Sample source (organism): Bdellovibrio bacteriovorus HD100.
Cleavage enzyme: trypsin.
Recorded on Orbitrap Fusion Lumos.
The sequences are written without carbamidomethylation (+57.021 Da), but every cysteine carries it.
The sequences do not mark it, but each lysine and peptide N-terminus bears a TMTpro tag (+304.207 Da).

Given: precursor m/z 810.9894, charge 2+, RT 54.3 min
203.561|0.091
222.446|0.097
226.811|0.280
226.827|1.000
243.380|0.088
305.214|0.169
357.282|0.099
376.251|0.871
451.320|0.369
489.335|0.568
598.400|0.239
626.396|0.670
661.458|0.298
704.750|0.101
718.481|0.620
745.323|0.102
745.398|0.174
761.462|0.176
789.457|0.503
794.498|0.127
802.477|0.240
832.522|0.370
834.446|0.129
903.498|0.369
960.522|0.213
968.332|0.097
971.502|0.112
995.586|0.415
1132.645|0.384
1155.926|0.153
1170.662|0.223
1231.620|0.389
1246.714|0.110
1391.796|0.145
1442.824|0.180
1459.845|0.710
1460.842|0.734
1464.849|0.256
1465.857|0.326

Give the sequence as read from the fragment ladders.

Charge 2+ and m/z 810.9894 put the neutral mass of the precursor at 1619.964 Da.

y ions in order from the C-terminus, measured from water plus a proton (19.018):
y1 451.320: +432.302 = K(+304.21)
y3 661.458: +210.138 = a gap, perhaps L/I + P
y4 718.481: +57.023 = G
y5 832.522: +114.041 = N
y6 995.586: +163.064 = Y
y7 1132.645: +137.059 = H
From the final y ion to the full peptide (MH+): 488.33 = a gap, perhaps A + L/I, after taking off the terminal +304.21

With a proton (1.007) as the starting point, the b ladder from the N-terminus reads:
b1 376.251: +375.244 = A with the terminal +304.21
b2 489.335: +113.084 = L/I
b3 626.396: +137.061 = H
b4 789.457: +163.061 = Y
b5 903.498: +114.041 = N
b6 960.522: +57.024 = G
b8 1170.662: +210.140 = a gap, perhaps L/I + P
Mass difference, last b ion to MH+ minus H2O: 432.30 = K(+304.21)

Together the steps give ALHYNG{210.140}K, with each open stretch written as its mass. L is written for L/I.

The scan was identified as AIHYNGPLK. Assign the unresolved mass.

210.140 = PL (calculated 210.137)
Total: 1619.964 Da calculated, 1619.964 Da from the precursor.

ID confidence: high, 99%
Peak assignments: cleaved tag (305.214) | b1 (376.251) | y1 (451.320) | b2 (489.335) | a3 (598.400) | b3 (626.396) | y3 (661.458) | y4 (718.481) | a4 (761.462) | b4 (789.457) | parent-NH3^2 (802.477) | y5 (832.522) | b5 (903.498) | b6 (960.522) | y6 (995.586) | y7 (1132.645) | b8 (1170.662)